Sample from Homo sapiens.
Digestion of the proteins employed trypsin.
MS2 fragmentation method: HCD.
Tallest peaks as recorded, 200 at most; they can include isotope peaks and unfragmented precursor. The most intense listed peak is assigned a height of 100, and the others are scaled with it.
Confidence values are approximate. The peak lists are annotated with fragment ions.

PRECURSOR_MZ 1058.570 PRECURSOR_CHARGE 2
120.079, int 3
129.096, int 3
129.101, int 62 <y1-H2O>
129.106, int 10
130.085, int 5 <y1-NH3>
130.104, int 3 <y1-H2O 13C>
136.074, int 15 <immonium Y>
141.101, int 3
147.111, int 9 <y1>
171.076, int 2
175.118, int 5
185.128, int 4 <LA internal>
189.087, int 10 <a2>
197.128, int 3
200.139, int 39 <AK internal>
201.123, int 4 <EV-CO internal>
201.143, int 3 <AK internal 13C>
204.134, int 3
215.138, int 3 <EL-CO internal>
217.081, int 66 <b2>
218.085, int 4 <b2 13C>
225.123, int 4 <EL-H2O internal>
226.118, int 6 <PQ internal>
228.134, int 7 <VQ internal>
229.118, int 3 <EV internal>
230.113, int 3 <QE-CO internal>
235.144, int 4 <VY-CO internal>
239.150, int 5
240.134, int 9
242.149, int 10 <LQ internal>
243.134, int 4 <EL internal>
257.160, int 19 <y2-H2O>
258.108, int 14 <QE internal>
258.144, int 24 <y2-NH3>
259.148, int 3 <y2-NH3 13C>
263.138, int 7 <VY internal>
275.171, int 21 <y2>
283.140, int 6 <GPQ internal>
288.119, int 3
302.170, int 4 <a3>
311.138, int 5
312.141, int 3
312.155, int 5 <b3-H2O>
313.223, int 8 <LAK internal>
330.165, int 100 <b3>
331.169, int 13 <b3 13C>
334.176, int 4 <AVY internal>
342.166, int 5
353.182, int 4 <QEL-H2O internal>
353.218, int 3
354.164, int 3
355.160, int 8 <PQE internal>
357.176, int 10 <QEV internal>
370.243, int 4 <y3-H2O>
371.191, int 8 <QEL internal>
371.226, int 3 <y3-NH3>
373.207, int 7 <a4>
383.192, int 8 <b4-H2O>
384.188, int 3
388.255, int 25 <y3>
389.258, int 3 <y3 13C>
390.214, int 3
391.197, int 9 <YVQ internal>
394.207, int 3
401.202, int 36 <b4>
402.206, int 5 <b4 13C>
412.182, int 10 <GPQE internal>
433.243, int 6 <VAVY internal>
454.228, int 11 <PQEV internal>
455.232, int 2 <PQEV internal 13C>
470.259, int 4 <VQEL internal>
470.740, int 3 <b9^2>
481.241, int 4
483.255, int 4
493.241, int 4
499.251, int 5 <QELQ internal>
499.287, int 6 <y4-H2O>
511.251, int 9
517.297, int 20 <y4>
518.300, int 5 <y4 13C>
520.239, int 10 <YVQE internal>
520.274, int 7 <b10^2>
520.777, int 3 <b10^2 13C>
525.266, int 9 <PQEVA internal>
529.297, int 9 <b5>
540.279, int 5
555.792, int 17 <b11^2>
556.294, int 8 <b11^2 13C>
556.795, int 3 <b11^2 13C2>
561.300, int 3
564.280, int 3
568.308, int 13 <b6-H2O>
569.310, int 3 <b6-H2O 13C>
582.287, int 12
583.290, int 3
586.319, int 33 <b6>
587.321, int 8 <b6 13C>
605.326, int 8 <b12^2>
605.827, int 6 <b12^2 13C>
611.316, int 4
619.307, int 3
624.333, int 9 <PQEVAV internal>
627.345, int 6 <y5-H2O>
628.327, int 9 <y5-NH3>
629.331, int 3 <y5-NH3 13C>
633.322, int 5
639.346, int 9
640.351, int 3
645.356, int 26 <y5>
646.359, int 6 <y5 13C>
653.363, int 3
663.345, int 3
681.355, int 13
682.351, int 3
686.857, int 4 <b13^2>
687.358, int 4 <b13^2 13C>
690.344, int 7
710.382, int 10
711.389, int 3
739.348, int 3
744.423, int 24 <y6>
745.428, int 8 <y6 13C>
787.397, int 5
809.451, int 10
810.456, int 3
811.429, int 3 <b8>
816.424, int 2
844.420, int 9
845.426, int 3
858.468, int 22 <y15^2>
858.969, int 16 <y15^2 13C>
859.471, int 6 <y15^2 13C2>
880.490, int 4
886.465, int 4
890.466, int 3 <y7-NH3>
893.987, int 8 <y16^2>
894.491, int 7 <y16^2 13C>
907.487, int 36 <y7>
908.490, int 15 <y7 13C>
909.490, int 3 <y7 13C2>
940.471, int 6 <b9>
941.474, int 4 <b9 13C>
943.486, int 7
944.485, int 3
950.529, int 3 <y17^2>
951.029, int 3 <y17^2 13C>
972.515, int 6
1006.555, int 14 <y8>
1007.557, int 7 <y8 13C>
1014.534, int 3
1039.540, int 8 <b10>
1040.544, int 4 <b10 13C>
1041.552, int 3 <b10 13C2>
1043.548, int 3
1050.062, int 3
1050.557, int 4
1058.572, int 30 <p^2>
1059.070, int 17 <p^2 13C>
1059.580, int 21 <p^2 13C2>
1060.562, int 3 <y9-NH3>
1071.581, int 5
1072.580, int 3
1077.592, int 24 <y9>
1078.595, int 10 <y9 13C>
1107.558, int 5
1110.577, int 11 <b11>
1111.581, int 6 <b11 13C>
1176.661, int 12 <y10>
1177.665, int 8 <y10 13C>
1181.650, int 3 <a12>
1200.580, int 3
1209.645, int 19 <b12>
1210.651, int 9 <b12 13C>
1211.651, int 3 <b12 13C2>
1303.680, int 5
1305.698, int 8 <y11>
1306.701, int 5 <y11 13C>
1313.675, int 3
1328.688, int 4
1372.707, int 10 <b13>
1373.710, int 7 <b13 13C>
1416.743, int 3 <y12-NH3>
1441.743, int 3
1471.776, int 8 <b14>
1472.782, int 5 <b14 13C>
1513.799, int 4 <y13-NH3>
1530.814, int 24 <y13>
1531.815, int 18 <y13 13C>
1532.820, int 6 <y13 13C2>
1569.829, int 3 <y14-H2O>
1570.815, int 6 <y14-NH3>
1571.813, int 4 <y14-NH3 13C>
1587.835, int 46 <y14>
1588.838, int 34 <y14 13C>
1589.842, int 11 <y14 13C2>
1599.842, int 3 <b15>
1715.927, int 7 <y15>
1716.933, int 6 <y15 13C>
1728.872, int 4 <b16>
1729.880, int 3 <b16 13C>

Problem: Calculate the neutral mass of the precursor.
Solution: The m/z less the proton mass (1.00728), all multiplied by 2, is 2115.125 Da.

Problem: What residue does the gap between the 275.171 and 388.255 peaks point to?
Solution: The distance between the peaks is 113.084, which fits the residue mass of leucine or isoleucine (L/I), 113.084.

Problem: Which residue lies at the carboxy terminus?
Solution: K, lysine.

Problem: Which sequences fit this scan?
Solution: {"SELAKGPQEVAVYVQELQK": "high"}

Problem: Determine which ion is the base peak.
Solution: The peak at m/z 330.165 belongs to b3, i.e. the first 3 residues (SEL), charge 1+.

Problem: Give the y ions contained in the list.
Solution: y1, y2, y3, y4, y5, y6, y7, y8, y9, y10, y11, y13, y14, y15, y16 and y17.

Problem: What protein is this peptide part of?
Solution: Early endosome antigen 1 (EEA1, Q15075), residues 274 to 292.

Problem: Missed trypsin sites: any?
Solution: 1 missed, following K5.